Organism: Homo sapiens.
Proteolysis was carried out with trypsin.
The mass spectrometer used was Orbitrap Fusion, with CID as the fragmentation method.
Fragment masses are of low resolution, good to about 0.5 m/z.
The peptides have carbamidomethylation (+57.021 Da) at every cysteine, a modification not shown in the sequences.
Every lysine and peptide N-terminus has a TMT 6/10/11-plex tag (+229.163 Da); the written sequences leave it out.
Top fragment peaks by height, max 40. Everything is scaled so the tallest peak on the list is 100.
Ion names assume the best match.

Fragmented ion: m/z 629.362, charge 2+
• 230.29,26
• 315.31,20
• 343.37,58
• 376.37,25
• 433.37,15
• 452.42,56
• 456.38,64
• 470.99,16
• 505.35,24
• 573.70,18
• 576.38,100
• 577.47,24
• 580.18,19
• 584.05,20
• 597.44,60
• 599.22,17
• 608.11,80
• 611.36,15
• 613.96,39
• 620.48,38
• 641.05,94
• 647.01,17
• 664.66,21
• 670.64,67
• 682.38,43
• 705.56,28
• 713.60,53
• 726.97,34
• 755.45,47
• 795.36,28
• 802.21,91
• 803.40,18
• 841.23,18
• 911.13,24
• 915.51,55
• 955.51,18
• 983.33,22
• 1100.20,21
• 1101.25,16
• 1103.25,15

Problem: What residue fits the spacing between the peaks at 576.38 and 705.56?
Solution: The residue matching the gap of 129.18 is glutamate (E), residue mass 129.04.

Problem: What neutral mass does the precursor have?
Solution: Computed: 1256.709 Da. Method: (m/z − 1.00728) × 2.

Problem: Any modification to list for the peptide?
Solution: No.

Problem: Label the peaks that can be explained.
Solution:
mz,ion
315.31,a1+
343.37,b1+
456.38,b2+
576.38,y4+
577.47,y4+ isotope
620.48,parent-H2O++
682.38,b4+
705.56,y5+
795.36,b5+
802.21,y6+
803.40,y6+ isotope
915.51,y7+
955.51,b6+

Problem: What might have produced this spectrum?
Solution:
1) LLPELCQR (0.99)

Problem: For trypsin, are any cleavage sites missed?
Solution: Count: 0.

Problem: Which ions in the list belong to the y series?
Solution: y4, y5, y6 and y7.

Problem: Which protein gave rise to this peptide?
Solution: BLOC-2 complex member HPS3 (HPS3, Q969F9), residues 939 to 946.